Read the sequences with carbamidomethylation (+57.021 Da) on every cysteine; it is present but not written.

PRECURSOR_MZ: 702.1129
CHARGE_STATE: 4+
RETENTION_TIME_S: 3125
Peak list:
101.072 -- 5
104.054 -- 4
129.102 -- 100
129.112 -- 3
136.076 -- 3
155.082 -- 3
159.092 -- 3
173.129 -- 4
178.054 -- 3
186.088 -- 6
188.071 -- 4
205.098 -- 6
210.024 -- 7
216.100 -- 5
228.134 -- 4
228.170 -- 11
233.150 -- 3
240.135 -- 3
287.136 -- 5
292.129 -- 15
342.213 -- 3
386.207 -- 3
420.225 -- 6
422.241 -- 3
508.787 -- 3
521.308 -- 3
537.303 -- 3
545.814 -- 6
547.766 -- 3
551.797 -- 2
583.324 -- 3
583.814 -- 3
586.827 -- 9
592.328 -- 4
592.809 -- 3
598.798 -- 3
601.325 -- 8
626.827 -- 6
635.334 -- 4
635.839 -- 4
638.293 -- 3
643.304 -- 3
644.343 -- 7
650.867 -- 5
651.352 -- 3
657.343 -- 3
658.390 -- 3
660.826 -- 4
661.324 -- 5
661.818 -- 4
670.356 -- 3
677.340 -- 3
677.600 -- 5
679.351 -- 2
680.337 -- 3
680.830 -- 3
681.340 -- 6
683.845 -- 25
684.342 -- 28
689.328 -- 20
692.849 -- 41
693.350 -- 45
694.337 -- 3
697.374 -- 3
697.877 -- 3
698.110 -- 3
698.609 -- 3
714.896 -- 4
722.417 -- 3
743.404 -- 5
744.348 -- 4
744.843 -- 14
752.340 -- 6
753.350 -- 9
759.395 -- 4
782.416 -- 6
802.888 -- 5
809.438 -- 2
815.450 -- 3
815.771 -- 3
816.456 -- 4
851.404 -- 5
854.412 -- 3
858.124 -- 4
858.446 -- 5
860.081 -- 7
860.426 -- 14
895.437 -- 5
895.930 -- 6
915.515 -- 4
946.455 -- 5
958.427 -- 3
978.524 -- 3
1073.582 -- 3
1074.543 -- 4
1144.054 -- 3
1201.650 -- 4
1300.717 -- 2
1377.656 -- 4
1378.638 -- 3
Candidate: VKNTSKGTVTGQVQGPEDKVNSMKSW [near certain]
Chemical formula: C119H197N35O41S; Calculated mass: 2804.4127 Da; Error: +3.5 ppm; Intensity explained: 32%; Taxon: Homo sapiens; Precursor neutral mass: 2804.422 Da; Order not shown by the fragments: T4-S5, G7-T8, P16-E17, D18-K19, S22-M23
Fragment ions: 101.07 -> Q immonium, 104.05 -> M immonium, 159.09 -> W immonium, 205.10 -> y1, 228.17 -> b2, 287.14 -> int. TGQ, 292.13 -> y2, 342.21 -> b3, 420.23 -> y3, 508.79 -> b10++, 537.30 -> b11++, 547.77 -> y9++, 592.33 -> b12-H2O++, 592.81 -> b12-NH3++, 601.33 -> b12++, 638.29 -> y5, 650.87 -> b13++, 658.39 -> b6, 660.83 -> y11++, 661.32 -> y11++ isotope, 677.34 -> y25++++, 689.33 -> y12++, 714.90 -> b14++, 743.40 -> b15++, 744.35 -> y13-H2O++, 744.84 -> y13-NH3++, 752.34 -> y6, 753.35 -> y13++, 759.40 -> y21+++, 802.89 -> y14++, 816.46 -> b8, 851.40 -> y7, 860.08 -> y24+++, 895.44 -> y16++, 915.52 -> b9, 1073.58 -> b11, 1074.54 -> y20++, 1201.65 -> b12, 1300.72 -> b13, 1377.66 -> y12

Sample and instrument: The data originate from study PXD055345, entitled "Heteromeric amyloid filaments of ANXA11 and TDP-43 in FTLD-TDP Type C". The sample originates from Homo sapiens. Sample conditions: material: prefrontal cortex, sarkosyl-insoluble filament extract; clinical group: FTLD-TDP type C; extract: sarkosyl-insoluble, chymotrypsin digest; fraction: 4. enzyme=chymotrypsin. Recorded with HCD fragmentation (instrument: Q Exactive Plus).